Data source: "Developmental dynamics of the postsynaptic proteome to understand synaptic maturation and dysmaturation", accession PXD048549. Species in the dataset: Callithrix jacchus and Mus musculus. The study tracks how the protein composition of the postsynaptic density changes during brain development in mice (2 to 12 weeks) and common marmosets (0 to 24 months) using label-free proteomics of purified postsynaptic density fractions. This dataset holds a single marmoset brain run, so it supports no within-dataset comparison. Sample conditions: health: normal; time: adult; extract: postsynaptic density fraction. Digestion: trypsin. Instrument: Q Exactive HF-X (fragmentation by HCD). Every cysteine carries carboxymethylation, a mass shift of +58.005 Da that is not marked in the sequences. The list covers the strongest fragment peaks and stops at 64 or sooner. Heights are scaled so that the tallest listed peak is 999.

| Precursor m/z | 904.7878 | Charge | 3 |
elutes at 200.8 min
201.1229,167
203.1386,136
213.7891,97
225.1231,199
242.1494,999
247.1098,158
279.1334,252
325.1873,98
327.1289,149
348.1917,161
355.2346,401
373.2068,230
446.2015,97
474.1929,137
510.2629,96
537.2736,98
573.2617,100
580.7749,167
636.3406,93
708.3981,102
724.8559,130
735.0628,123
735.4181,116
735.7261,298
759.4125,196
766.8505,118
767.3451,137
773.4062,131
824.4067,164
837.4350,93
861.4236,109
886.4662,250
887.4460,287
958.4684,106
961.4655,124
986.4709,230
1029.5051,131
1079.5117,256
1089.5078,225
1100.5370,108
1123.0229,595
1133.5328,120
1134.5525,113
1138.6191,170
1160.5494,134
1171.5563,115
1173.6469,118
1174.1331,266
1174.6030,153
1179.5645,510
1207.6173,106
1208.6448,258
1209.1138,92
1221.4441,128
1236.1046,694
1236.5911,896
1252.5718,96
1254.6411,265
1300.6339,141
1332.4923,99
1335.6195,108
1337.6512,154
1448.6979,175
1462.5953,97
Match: LQLLSGEHRPEDEEELEKELYR
Confidence: fairly confident
Mods: none
Bonds covered: 8 of 21
Source protein: Metaxin-1 (MTX1, A0A5F4W981)
Species: Callithrix jacchus
Observed mass: 2711.342 Da
Order not fixed by the main ion series: L1-Q2, G6-E7, H8-D12, E13-L16, K18-R22
Peaks accounted for: 242.15 = b2, 1236.10 = y20^2, 1123.02 = y18^2, 1179.56 = y19^2, 355.23 = b3, 1079.51 = y17^2, 986.47 = y15^2, 225.12 = b2-17, 824.41 = y20^3, 1337.65 = y10, 708.40 = y5, 837.44 = y6